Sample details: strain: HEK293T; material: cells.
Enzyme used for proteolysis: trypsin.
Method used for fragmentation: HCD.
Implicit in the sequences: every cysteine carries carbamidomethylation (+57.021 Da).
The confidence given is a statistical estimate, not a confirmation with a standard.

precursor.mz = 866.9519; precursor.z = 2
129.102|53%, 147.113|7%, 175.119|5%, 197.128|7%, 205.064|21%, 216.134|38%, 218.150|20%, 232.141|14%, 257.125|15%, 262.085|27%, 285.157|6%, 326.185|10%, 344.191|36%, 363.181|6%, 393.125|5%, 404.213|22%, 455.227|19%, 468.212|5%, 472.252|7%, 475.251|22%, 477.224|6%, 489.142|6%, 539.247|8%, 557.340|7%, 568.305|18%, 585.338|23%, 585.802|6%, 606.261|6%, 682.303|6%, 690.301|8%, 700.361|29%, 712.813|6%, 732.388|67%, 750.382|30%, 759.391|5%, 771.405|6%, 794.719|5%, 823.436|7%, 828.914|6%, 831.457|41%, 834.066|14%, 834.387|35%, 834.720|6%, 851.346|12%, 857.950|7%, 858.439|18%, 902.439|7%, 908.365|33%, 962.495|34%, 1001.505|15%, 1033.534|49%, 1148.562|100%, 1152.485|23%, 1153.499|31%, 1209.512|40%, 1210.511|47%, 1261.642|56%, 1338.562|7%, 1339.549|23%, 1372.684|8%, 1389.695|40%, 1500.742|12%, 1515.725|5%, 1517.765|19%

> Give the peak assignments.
[(147.11, "y1 +K"), (218.15, "y2 +A"), (404.21, "y4 +GE"), (475.25, "y5 +A"), (732.39, "y8 +GSL"), (831.46, "y9 +V"), (962.50, "y10 +M"), (1033.53, "y11 +A"), (1148.56, "y12 +D"), (1261.64, "y13 +I"), (1389.70, "y14 +Q"), (1517.77, "y15 +Q"), (759.39, "y15++"), (823.44, "y16++ +K"), (216.13, "b2 +SK"), (344.19, "b3 +Q"), (472.25, "b4 +Q"), (585.34, "b5 +I"), (700.36, "b6 +D"), (771.41, "b7 +A"), (902.44, "b8 +M"), (1001.51, "b9 +V"), (129.10, "y1-H2O"), (1372.68, "y14-NH3"), (1500.74, "y15-NH3"), (750.38, "y15-H2O++"), (326.19, "b3-H2O"), (455.23, "b4-NH3"), (568.31, "b5-NH3"), (557.34, "a5"), (857.95, "precursor-H2O++"), (858.44, "precursor-NH3++"), (257.13, "internal QQ")]

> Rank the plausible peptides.
SKQQIDAMVGSLAGEAK
Confidence: 99%

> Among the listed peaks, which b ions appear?
b2, b3, b4, b5, b6, b7, b8 and b9.